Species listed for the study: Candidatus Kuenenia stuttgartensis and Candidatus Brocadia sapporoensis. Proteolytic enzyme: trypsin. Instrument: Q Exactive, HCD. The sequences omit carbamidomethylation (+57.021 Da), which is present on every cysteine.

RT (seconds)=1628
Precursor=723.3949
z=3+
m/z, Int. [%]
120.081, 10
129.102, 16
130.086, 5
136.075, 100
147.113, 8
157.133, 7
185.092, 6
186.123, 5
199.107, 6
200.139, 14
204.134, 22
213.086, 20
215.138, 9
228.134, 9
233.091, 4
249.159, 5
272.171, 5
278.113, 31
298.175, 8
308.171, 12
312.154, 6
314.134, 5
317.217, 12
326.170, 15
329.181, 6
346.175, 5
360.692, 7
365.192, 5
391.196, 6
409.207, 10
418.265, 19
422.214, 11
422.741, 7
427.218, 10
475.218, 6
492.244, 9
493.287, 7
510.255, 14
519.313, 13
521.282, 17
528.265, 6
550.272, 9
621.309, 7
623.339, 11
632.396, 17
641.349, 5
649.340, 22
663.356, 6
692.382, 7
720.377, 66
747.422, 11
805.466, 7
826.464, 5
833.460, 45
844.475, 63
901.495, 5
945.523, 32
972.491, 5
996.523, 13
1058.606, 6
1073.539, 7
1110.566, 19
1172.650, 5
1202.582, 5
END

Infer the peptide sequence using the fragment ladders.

Since the precursor at m/z 723.3949 has charge 3+, its neutral mass is 2167.163 Da.

y ladder, read from the C-terminal end, beginning with water plus a proton (19.018):
y1 147.113: +128.095 = K
y2 204.134: +57.021 = G
y3 317.217: +113.083 = L/I
y4 418.265: +101.048 = T
y5 519.313: +101.048 = T
y6 632.396: +113.083 = L/I
y7 747.422: +115.026 = D
y8 844.475: +97.053 = P
y9 945.523: +101.048 = T
y10 1058.606: +113.083 = L/I
y11 1172.650: +114.044 = N
Taking the last y ion from MH+ leaves 995.52 = residues left unassigned

b ions: N-terminus first, starting mass one proton (1.007):
b? 308.171: +307.164 = residues left unassigned
b? 365.192: +57.021 = G
b? 422.214: +57.022 = G
b? 521.282: +99.068 = V
b? 649.340: +128.058 = Q
b? 720.377: +71.037 = A
b? 833.460: +113.083 = L/I
b? 996.523: +163.063 = Y
b? 1110.566: +114.043 = N

What the steps support is {307.164}GGVQALYNLTPDLTTLGK; they leave the rest open. L = Leu or Ile.

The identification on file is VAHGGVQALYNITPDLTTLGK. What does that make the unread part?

- VAH: calculated 307.164, observed 307.164
Calculated mass 2167.164 Da; observed 2167.163 Da.

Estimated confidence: very strong, 99%
Peak identities: y1 (147.113) | y2 (204.134) | y3 (317.217) | y4 (418.265) | y5 (519.313) | y6 (632.396) | y7 (747.422) | y8 (844.475) | y8^2 (422.741) | y9 (945.523) | y10 (1058.606) | y11 (1172.650) | b3 (308.171) | b4 (365.192) | b5 (422.214) | b6 (521.282) | b7 (649.340) | b8 (720.377) | b8^2 (360.692) | b9 (833.460) | b10 (996.523) | b11 (1110.566) | y1-18 (129.102) | y1-17 (130.086) | y2-18 (186.123) | y8-18 (826.464) | a6 (493.287) | a8 (692.382) | a9 (805.466) | int(PD-28) (185.092) | int(TP) (199.107) | int(VQ-28) (200.139) | int(PD) (213.086) | int(IT) (215.138) | int(VQ) (228.134) | int(YN) (278.113) | int(TPD) (314.134) | int(PDL) (326.170) | int(NIT) (329.181) | int(LYN) (391.196) | int(ITPD) (427.218) | int(YNIT) (492.244) | int(PDLTT) (528.265) | int(PDLTTL) (641.349) | immonium Y (136.075)